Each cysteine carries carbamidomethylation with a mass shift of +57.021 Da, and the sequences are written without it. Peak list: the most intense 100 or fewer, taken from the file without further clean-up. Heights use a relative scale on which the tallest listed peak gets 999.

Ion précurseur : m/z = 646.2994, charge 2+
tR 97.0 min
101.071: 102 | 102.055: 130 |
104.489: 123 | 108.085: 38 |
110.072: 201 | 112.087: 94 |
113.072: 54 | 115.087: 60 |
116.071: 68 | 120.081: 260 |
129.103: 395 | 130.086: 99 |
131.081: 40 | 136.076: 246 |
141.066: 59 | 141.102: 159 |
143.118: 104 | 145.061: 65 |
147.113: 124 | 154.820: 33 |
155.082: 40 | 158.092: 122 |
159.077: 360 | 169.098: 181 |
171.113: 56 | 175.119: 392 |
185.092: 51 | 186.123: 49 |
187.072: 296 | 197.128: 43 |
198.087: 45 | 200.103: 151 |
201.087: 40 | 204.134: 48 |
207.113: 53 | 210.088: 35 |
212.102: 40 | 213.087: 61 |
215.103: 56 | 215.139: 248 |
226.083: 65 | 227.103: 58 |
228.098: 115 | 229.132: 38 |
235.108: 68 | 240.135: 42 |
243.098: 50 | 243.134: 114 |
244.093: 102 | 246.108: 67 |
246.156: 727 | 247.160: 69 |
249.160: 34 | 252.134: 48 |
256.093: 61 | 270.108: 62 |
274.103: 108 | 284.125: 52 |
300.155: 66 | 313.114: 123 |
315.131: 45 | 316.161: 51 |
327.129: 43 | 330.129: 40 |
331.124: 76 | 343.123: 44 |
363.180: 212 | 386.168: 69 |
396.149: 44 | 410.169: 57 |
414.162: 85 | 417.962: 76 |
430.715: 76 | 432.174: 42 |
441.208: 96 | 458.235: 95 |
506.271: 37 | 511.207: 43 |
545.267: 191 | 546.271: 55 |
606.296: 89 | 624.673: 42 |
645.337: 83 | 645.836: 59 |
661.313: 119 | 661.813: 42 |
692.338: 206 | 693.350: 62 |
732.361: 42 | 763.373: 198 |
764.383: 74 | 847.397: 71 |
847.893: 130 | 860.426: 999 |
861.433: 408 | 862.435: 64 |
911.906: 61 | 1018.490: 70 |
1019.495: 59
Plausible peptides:
- DASGTPAFSPDAR: near certain, 99%
PTMs: none
Molecular formula: C54H82N16O21
Calculated monoisotopic mass: 1290.5840 Da
Mass error: +0.2 ppm
Share of listed intensity explained: 56%
Backbone bonds with an ion: 10 of 12
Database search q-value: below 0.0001
Protein: Outer membrane ligand binding protein (bipA, A0A0R4J8N5)
Protein positions: 358-370
Measured neutral mass: 1290.584 Da
Order taken from the database: D1-A2, P10-D11
Explained peaks: 175.12 y1, 246.16 y2, 458.24 y4, 545.27 y5, 692.34 y6, 763.37 y7, 860.43 y8, 430.72 y8(2+), 1018.49 y10, 187.07 b2, 274.10 b3, 331.12 b4, 432.17 b5, 158.09 y1-17, 229.13 y2-17, 441.21 y4-17, 256.09 b3-18, 313.11 b4-18, 414.16 b5-18, 511.21 b6-18, 159.08 a2, 246.11 a3, 141.10 int PA-28, 145.06 int SG, 169.10 int PA, 185.09 int SP, 207.11 int FS-28, 213.09 int PD, 235.11 int FS, 284.13 int PDA, 112.09 immonium R-17, 120.08 immonium F, 247.16 y2 M+1, 546.27 y5 M+1, 764.38 y7 M+1, 861.43 y8 M+1, 862.44 y8 M+2, 1019.50 y10 M+1

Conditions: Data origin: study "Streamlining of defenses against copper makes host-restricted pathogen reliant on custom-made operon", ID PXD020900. The origin of the sample is Bordetella bronchiseptica. Protease for the digest: trypsin. Instrument | Q Exactive.